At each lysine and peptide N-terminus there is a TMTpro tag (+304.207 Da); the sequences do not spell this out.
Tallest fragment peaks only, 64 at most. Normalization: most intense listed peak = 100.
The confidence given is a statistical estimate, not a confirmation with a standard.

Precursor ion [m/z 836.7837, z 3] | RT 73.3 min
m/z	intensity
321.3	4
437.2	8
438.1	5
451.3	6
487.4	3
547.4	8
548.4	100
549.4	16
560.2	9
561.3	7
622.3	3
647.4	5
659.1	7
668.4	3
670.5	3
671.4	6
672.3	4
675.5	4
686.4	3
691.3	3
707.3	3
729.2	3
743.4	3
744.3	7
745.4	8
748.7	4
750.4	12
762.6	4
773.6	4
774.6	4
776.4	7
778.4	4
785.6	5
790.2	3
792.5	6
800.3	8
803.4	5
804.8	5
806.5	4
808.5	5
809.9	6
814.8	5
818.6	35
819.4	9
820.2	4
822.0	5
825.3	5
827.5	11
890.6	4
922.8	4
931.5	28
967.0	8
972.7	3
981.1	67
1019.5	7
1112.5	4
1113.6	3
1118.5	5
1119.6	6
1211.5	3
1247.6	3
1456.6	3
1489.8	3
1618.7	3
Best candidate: TSEQPTAVEEIEQDVPK 0.99
Modified residues: only the fixed ones
Elemental formula: C96[13C]14H180N22[15N]4O39
Calculated monoisotopic mass: 2507.3252 Da
Precursor error: +1.6 ppm
Backbone bonds with an ion: 9 of 16
Observed mass: 2507.329 Da
What each peak is: 451.3 y1 | 548.4 y2 | 647.4 y3 | 762.6 y4 | 890.6 y5 | 622.3 b3 | 750.4 b4 | 1118.5 b8 | 560.2 b8++ | 1247.6 b9 | 1618.7 b12 | 809.9 b12++ | 981.1 b15++ | 744.3 y4-H2O | 931.5 b14++ or b6-NH3 | 549.4 y2 13C

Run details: Organism of origin: Drosophila melanogaster. The study maps proteins in proximity to the receptor tyrosine kinase Alk in the Drosophila larval brain by in vivo proximity labelling with BirA*, TurboID and miniTurbo fused to endogenous Alk via CRISPR/Cas9 knock-in. Biotinylated proteins were enriched on streptavidin and quantified by multiplexed TMTpro LC-MS/MS against control brains. Experimental condition: material: larval brain; extract: streptavidin pull-down of biotinylated proteins. Digestion enzyme: trypsin. The mass spectrometer used was Orbitrap Fusion Lumos, with CID as the fragmentation method. Low-resolution MS/MS; allow 0.5 m/z on fragment masses.